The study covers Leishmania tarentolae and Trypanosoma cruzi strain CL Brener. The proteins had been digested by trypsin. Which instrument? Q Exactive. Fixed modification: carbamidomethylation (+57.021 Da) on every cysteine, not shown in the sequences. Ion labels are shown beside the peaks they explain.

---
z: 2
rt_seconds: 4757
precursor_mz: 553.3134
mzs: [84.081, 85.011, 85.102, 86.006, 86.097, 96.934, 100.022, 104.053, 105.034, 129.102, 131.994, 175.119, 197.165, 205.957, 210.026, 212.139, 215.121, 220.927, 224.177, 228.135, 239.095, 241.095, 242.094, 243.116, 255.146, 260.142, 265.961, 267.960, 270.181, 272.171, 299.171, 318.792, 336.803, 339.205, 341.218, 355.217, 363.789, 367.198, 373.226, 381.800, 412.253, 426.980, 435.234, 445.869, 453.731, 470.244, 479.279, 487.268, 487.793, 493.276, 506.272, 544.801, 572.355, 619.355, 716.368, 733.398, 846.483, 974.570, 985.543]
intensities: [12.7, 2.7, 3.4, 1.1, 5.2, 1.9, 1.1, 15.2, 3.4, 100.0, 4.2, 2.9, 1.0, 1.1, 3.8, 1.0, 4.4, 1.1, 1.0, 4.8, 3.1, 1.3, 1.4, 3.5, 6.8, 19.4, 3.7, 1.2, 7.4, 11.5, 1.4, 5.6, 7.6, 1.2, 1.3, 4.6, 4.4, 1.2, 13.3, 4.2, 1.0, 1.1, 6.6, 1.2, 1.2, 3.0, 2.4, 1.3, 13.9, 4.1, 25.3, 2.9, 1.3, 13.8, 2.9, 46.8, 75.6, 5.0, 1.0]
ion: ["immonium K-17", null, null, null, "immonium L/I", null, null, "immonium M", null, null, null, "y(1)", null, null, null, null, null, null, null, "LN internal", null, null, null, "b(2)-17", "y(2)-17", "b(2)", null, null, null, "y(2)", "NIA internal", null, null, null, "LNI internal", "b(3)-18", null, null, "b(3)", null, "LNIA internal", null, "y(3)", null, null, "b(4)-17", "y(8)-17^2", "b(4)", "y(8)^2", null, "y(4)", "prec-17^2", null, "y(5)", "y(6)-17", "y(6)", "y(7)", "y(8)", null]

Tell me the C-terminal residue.
R, that is, arginine.

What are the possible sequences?
MKLNIAYPR - almost certain